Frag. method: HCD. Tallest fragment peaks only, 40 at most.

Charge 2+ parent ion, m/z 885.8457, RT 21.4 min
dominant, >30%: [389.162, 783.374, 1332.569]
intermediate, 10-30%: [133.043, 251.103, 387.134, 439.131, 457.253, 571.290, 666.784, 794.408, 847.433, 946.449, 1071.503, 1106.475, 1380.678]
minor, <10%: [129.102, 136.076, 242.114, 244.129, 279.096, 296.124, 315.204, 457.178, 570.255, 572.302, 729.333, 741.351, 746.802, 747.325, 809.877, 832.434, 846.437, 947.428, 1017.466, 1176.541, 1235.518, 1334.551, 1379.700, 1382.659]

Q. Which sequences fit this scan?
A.
  DYC(cam)PEC(cam)YPDNPANR - 99%

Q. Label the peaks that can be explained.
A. 457.253 -> y4, 571.290 -> y5, 783.374 -> y7, 946.449 -> y8, 1106.475 -> y9, 1235.518 -> y10, 1332.569 -> y11, 666.784 -> y11(2+), 746.802 -> y12(2+), 279.096 -> b2, 439.131 -> b3, 251.103 -> a2, 387.134 -> C(cam)PE internal, 133.043 -> Imm-C(cam), 136.076 -> Imm-Y

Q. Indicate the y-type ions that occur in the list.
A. y4, y5, y7, y8, y9, y10, y11 and y12.